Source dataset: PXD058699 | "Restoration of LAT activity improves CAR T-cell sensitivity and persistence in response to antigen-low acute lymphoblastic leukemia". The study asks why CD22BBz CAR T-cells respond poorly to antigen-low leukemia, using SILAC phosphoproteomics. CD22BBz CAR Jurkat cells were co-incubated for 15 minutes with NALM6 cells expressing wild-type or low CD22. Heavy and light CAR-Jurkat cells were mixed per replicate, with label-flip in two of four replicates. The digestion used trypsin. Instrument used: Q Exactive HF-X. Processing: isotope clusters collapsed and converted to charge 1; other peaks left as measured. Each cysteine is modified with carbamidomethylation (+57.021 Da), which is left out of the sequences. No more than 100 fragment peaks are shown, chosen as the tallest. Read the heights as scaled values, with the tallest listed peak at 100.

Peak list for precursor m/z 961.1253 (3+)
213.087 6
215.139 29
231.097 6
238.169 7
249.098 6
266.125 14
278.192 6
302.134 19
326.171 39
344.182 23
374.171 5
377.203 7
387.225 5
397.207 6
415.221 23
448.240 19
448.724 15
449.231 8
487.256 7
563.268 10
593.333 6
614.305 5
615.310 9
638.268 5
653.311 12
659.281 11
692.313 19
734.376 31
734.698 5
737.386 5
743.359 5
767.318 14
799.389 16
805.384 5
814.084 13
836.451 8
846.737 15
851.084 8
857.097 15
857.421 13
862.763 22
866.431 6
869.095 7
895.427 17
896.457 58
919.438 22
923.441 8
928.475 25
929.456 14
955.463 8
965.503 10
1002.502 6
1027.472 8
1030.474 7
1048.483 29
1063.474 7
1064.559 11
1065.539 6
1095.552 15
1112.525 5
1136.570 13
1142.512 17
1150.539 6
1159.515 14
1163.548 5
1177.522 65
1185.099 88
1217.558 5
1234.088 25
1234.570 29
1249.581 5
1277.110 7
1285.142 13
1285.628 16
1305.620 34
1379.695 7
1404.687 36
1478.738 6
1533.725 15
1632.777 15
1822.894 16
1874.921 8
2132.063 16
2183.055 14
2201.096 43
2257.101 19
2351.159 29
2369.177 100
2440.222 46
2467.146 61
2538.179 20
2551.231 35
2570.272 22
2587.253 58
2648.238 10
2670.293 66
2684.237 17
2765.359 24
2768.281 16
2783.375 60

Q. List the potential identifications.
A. ITEAPAS(ph)EKEIVEVKEENIEDATEK [high, 99%]

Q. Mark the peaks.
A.
y3 377.203
y4 448.240
y5 563.268
y6 692.313
y7 805.384
y8 919.438
y9 1048.483
y10 1177.522
y11 1305.620
y11^2 653.311
y12 1404.687
y13 1533.725
y14 1632.777
y16 1874.921
y18 2132.063
y21 2467.146
y21^2 1234.088
y22 2538.179
y22^3 846.737
y24 2768.281
b2 215.139
b3 344.182
b4 415.221
b11 1249.581
b21^2 1217.558
y9-18 1030.474
y10-18 1159.515
y16-17^2 929.456
y19-98 2201.096
y20-98^2 1136.570
y21-98 2369.177
y21-98^2 1185.099
y22-98 2440.222
y23-98^2 1285.142
y24-98 2670.293
b3-18 326.171
b4-18 397.207
b13-98 1379.695
a4 387.225
precursor-98^3 928.475
precursor-17^3 955.463
TE-18 internal 213.087
TE internal 231.097
TEA internal 302.134